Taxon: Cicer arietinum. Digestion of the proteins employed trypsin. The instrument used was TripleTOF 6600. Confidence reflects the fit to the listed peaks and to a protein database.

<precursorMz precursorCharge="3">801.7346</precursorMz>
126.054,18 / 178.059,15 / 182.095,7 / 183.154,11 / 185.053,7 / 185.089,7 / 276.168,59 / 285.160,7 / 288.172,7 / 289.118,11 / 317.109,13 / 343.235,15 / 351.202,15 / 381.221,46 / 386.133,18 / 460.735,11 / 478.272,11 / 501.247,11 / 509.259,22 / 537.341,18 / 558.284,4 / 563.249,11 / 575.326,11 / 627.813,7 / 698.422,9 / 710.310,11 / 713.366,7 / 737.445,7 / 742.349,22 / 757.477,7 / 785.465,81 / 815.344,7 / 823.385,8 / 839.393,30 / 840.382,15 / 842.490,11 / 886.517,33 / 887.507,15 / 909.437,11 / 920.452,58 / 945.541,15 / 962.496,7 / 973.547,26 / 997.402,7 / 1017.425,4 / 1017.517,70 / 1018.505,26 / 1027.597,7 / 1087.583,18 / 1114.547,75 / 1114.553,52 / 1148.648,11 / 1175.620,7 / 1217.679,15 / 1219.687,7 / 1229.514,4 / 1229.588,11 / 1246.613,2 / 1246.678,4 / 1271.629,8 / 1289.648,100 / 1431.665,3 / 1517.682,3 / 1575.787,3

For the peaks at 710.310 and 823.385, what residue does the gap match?
The two peaks differ by 113.075; this matches leucine or isoleucine (L/I), residue mass 113.084.

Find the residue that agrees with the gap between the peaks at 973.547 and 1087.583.
Subtraction gives 114.036, which matches the residue mass of asparagine (N) (114.043).

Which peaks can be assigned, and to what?
y2 +TR	276.168
y5 +DGD	563.249
y6 +F	710.310
y7 +I	823.385
y8 +P	920.452
y8++	460.735
y9 +P	1017.517
y9++	509.259
y10 +P	1114.553
y11 +D	1229.588
y14 +SNS	1517.682
b3 +[-17.0265]-QLR	381.221
b4 +P	478.272
b5 +P	575.326
b5++	288.172
b7 +PL	785.465
b8 +T	886.517
b9 +S	973.547
b10 +N	1087.583
b12 +SD	1289.648
b12-H2O	1271.629
a7	757.477
internal NSD	317.109

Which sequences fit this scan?
[-17.0265]-QLRPPPLTSNSDPPPIFDGDTR [0.99]

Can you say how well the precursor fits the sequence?
The deviation from the calculated m/z of 801.7362 is -1.9 ppm.

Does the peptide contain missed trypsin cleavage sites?
Count: 0.

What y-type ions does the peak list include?
y2, y5, y6, y7, y8, y9, y10, y11 and y14.